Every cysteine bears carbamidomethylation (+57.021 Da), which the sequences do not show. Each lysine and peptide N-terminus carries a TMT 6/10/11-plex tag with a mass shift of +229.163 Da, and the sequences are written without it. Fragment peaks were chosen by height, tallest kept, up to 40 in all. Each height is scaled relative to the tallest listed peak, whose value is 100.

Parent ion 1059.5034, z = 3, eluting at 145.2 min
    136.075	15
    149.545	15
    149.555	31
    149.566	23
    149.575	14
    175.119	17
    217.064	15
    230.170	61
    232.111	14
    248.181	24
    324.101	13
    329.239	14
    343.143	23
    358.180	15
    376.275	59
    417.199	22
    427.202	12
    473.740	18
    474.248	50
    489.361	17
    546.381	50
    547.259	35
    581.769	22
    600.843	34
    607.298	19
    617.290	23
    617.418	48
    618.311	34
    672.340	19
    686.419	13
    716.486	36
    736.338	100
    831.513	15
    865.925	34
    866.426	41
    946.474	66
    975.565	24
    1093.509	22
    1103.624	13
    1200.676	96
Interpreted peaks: 376.275 [y1 +K], 489.361 [y2 +I], 546.381 [y3 +G], 617.418 [y4 +A], 716.486 [y5 +V], 831.513 [y6 +D], 975.565 [y8 +GS], 1103.624 [y10 +GA], 1200.676 [y11 +P], 600.843 [y11++], 607.298 [b3 +M[Oxidation]TE], 736.338 [b4 +E], 946.474 [b6 +PL], 1093.509 [b7 +M[Oxidation]], 672.340 [b4-CH4SO], 324.101 [YC internal], 358.180 [PLM[Oxidation] internal], 136.075 [immonium Y], 230.170 [whole tag]
Best candidate: M[Oxidation]TEEPLM[Oxidation]CAYCVTEPGAGSDVAGIK
Est. probability: 99%
Mods: oxidation on M1 and oxidation on M7; Formula: C128[13C]8H220N30[15N]2O46S4; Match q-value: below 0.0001; Measured neutral mass: 3175.488 Da

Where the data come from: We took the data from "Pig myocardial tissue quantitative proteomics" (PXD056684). Organism(s): Sus scrofa domesticus. The sample: strain: Large White; material: myocardial tissue. Proteins were digested with trypsin. The spectra come from Orbitrap Fusion, and fragmentation was by HCD.